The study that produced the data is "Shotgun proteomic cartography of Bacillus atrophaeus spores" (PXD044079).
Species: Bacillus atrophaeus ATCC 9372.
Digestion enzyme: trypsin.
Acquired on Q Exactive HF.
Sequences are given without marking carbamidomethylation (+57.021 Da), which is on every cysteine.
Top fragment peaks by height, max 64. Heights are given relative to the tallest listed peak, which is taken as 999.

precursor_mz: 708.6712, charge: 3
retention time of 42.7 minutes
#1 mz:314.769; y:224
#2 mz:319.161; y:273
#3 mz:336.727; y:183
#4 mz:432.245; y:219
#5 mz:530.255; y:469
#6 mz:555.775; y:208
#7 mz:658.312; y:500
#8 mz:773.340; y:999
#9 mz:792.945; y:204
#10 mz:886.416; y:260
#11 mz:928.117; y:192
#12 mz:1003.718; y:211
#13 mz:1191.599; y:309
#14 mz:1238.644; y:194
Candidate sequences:
1. KSGKGTAMAYDQIDGAPEER (prob. 0.90)
Modified residues: none | Molecular formula: C88H142N26O33S | Protein: Elongation factor Tu (tuf, A0ABN3ZL50) | Position in protein: 39-58 | Taxon: Bacillus atrophaeus | Neutral mass: 2122.992 Da | Stretches of unproven order: K1-Q12, G15-A16, P17-R20
Fragment assignments:
530.255,y4
658.312,y6
773.340,y7
886.416,y8